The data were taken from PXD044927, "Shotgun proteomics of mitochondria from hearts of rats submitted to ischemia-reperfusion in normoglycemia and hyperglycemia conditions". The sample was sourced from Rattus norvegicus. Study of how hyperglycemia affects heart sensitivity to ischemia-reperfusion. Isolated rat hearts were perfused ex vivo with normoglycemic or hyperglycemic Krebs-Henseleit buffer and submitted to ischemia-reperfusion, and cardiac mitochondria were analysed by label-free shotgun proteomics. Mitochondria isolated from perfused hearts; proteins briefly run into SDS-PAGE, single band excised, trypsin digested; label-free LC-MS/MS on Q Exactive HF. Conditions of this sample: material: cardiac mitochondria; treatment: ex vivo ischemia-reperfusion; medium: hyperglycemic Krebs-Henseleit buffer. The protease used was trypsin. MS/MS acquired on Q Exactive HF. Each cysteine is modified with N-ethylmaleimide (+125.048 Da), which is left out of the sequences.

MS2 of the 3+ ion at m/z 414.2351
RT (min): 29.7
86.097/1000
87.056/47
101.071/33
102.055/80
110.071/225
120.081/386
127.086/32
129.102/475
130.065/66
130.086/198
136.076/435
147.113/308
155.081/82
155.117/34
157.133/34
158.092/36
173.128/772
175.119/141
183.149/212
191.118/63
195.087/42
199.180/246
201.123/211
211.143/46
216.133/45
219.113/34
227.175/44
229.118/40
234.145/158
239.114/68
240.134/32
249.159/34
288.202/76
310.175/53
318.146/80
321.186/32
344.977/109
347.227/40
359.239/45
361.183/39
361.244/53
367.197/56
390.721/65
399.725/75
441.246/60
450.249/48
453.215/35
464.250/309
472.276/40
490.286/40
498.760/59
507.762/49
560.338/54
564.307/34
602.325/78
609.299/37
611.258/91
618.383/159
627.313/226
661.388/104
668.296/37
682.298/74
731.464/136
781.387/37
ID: LLDTHTAAALSK
Assignment confidence: 0.99
Other contenders: none close
PTMs: none
Elemental formula: C54H93N15O18
Precursor mass error: +0.9 ppm
Bonds covered: 9 of 11
Source protein: NADH:ubiquinone oxidoreductase subunit V3 (Ndufv3, G3V644)
Residues: 68-79
Neutral mass: 1239.683 Da
Residues the ladder does not order: none
Annotated peaks:
m/z 86.097: L/I immonium
m/z 110.071: H immonium
m/z 129.102: y1-H2O
m/z 130.086: y1-NH3
m/z 147.113: y1
m/z 199.180: a2
m/z 201.123: y4-NH3++
m/z 216.133: y2-H2O
m/z 227.175: b2
m/z 234.145: y2
m/z 347.227: y3
m/z 390.721: y8-H2O++
m/z 399.725: y8++
m/z 441.246: y9-H2O++
m/z 450.249: y9++
m/z 472.276: y5-NH3
m/z 498.760: y10-H2O++
m/z 507.762: y10++
m/z 560.338: y6
m/z 564.307: y11++
m/z 661.388: y7